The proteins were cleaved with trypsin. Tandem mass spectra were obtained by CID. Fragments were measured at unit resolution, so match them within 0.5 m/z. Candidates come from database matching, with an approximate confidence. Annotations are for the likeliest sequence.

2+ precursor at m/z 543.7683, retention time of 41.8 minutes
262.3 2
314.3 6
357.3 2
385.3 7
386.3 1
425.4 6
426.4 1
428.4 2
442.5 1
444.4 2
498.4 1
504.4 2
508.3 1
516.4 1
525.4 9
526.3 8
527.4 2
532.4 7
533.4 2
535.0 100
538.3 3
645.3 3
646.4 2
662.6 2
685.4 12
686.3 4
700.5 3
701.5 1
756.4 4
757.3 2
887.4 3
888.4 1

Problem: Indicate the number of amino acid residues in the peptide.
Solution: Its length is 9 residues.

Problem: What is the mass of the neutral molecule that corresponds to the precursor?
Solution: With 1.00728 as the proton mass, (m/z − 1.00728) × 2 = 1085.522 Da.

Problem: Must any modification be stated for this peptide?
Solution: No, nothing to report.

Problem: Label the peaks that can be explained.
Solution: y2+ +DK (262.3) | y3+ +Y (425.4) | y4+ +L (538.3) | y5+ +F (685.4) | y6+ +A (756.4) | y7+ +M (887.4) | b3-NH3+ (314.3) | b4-NH3+ (385.3) | b5-NH3+ (532.4) | b6-NH3+ (645.3) | precursor-H2O++ (535.0) | b4-NH3+ isotope (386.3) | y3+ isotope (426.4) | b5-NH3+ isotope (533.4) | b6-NH3+ isotope (646.4) | y5+ isotope (686.3) | y6+ isotope (757.3) | y7+ isotope (888.4)

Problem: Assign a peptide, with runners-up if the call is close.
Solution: QAMAFLYDK, 99%

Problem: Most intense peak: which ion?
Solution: The peak at m/z 535.0 is precursor-H2O++: the whole peptide after loss of water.